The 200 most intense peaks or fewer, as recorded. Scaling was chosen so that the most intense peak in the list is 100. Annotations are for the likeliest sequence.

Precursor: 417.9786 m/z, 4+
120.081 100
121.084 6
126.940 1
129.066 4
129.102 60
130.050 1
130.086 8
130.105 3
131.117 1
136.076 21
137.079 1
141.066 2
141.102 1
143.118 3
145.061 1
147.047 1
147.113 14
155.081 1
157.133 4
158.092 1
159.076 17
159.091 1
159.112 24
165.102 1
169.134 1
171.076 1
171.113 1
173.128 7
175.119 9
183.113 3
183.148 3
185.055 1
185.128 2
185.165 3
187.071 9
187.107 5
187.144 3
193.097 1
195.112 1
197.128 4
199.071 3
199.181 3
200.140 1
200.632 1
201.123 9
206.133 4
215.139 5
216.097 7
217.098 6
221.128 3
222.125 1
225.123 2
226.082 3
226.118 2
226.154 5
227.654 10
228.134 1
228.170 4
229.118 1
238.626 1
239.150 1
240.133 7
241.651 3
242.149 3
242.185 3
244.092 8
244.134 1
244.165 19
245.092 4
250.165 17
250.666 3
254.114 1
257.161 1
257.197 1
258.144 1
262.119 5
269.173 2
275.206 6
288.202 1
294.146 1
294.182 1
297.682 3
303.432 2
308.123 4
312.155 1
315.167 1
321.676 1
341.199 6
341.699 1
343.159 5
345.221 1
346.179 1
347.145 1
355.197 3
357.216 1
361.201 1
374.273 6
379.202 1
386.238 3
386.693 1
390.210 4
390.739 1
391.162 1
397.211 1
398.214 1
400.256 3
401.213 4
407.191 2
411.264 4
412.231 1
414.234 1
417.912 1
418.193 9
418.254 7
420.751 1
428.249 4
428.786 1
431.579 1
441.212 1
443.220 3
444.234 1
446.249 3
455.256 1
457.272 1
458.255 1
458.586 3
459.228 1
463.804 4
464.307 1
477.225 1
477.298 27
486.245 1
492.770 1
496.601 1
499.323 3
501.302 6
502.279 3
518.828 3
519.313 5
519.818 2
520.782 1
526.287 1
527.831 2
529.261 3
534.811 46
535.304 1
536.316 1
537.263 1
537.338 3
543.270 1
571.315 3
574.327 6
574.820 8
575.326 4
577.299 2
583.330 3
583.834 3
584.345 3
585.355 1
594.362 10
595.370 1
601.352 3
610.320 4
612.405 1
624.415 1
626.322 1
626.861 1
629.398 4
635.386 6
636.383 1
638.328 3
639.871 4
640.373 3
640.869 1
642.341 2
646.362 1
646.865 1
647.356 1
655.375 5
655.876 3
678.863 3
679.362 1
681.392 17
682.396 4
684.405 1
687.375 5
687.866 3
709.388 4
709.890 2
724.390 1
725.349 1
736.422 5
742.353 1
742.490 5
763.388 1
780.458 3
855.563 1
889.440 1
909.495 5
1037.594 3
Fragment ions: 120.081 immonium F | 121.084 immonium F iso1 | 129.102 y1-H2O | 130.086 y1-NH3 | 130.105 y1-H2O iso1 | 136.076 immonium Y | 137.079 immonium Y iso1 | 147.113 y1 | 245.092 b2-NH3 | 257.197 y2-H2O | 262.119 b2 | 269.173 y4++ | 275.206 y2 | 297.682 y5++ | 308.123 internal SGY | 341.199 y6++ | 341.699 y6++ iso1 | 374.273 y3 | 390.739 y7++ | 391.162 b3 | 407.191 internal VSGY | 446.249 y8-H2O++ | 455.256 y8++ | 486.245 b8-NH3++ | 529.261 b9-H2O++ | 537.338 y4 | 574.327 y10-H2O++ | 574.820 y10-NH3++ | 575.326 y10-NH3++ iso1 | 583.330 y10++ | 583.834 y10++ iso1 | 594.362 y5 | 595.370 y5 iso1 | 639.871 y11++ | 640.373 y11++ iso1 | 640.869 y11++ iso2 | 681.392 y6 | 682.396 y6 iso1 | 780.458 y7 | 889.440 b7 | 909.495 y8 | 1037.594 y9
Possible peptides: {"FNEIQKEVSGYVKK": 0.99}
Modified residues: none; Precursor mass error: -1.8 ppm; Intensity explained: 39%; Bonds covered: 12 of 13; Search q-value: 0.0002

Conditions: Protein digestion was performed with trypsin. Ion dissociation was performed by HCD.